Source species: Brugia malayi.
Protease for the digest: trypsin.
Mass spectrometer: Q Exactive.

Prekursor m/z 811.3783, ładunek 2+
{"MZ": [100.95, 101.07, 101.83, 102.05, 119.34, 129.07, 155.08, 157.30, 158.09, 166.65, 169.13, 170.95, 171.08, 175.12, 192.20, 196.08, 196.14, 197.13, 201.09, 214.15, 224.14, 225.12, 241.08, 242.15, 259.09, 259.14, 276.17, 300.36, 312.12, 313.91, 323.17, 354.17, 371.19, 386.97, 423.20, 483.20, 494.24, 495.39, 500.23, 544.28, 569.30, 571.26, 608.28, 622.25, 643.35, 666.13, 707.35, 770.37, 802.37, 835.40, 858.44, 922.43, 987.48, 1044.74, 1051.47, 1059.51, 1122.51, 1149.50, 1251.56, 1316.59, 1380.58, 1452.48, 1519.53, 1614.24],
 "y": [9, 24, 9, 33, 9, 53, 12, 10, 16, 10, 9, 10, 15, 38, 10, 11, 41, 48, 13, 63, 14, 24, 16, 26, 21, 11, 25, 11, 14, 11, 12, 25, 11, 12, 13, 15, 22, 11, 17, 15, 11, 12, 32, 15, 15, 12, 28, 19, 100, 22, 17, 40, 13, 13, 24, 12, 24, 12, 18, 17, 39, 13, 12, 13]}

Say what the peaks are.
175.12 (y(1) +R), 276.17 (y(2) +T), 423.20 (y(3) +M[Oxidation]), 494.24 (y(4) +A), 608.28 (y(5) +N), 707.35 (y(6) +V), 835.40 (y(7) +Q), 922.43 (y(8) +S), 1051.47 (y(9) +E), 1122.51 (y(10) +A), 1251.56 (y(11) +E), 1380.58 (y(12) +E), 242.15 (b(2) +QI), 371.19 (b(3) +E), 500.23 (b(4) +E), 571.26 (b(5) +A), 158.09 (y(1)-17), 259.14 (y(2)-17), 544.28 (y(5)-64), 643.35 (y(6)-64), 858.44 (y(8)-64), 987.48 (y(9)-64), 224.14 (b(2)-18), 225.12 (b(2)-17), 354.17 (b(3)-17), 483.20 (b(4)-17), 101.07 (a(1)), 214.15 (a(2)), 802.37 (precursor-18^2), 201.09 (internal EA), 241.08 (internal EE-18), 259.09 (internal EE), 102.05 (imm E)

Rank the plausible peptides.
QIEEAESQVNAM[Oxidation]TR
P(correct): 0.99
Alternatives: none

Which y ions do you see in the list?
y1, y2, y3, y4, y5, y6, y7, y8, y9, y10, y11 and y12.

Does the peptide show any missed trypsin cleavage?
None.